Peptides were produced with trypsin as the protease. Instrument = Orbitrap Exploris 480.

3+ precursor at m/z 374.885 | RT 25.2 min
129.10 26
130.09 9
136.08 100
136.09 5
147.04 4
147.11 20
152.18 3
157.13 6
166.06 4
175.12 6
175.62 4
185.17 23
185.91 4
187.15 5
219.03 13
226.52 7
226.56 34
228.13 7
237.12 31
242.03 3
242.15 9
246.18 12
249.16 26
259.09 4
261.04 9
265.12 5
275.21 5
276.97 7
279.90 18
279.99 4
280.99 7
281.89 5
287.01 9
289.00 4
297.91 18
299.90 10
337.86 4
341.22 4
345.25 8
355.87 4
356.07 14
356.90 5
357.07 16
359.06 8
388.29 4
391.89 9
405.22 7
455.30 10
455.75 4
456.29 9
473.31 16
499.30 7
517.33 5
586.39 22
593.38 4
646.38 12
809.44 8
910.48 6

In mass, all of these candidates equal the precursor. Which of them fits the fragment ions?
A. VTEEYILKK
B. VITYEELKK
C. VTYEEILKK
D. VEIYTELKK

B, sequence VITYEELKK. Number of matched b and y ions: 3 for A, 9 for B, 3 for C and 4 for D.

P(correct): 99%
Fragment annotation: 147.11 y1 | 275.21 y2 | 388.29 y3 | 517.33 y4 | 646.38 y5 | 809.44 y6 | 405.22 y6++ | 910.48 y7 | 455.75 y7++ | 129.10 y1-H2O | 130.09 y1-NH3 | 185.17 a2 | 136.08 immonium Y